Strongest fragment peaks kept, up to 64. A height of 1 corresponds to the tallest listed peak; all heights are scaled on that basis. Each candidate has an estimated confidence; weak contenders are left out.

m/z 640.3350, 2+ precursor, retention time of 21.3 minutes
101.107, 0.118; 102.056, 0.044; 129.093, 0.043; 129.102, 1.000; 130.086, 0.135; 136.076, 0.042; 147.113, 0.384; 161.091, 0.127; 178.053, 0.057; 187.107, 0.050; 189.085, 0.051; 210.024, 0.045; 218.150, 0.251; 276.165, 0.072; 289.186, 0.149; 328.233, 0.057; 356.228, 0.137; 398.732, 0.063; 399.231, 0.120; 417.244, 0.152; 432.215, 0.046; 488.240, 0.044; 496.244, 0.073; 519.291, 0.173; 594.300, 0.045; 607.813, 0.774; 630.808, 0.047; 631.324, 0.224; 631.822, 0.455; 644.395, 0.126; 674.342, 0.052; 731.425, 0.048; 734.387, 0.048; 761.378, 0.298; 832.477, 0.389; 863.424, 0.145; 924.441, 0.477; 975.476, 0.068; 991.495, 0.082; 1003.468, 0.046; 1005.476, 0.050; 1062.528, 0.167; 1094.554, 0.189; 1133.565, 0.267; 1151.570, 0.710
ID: KGGLYSQEQAAK [near certain, 99%]
PTMs: none; Elemental formula: C55H90N16O19; Theoretical neutral mass: 1278.6568 Da; Cleavages seen: 10 of 11; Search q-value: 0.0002; Protein: Guanine nucleotide-binding protein-like 3-like protein (GNL3L, Q9NVN8); Protein positions: 375-386; Observed mass: 1278.655 Da; Stretches of unproven order: G3-L4
Fragment matches: {"101.107": "a1", "102.056": "imm(E)", "129.102": "y1-H2O", "130.086": "y1-NH3", "136.076": "imm(Y)", "147.113": "y1", "218.150": "y2", "289.186": "y3", "328.233": "a4", "356.228": "b4", "399.231": "y4-H2O", "417.244": "y4", "432.215": "b8++", "496.244": "b9++", "519.291": "b5", "631.324": "parent-H2O++", "631.822": "parent-NH3++", "674.342": "y6", "734.387": "b7", "761.378": "y7", "863.424": "b8", "924.441": "y8", "1062.528": "b10", "1094.554": "y10", "1133.565": "b11", "1151.570": "y11"}

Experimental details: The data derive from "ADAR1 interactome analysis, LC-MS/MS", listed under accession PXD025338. The specimen is from Homo sapiens. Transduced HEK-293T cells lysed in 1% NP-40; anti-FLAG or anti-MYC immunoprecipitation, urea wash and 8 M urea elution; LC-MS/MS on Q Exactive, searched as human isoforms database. The sample: strain: HEK-293T; material: cells. Enzymatic digestion was performed using trypsin. The peptide ions were fragmented by HCD; the mass spectrometer was Q Exactive.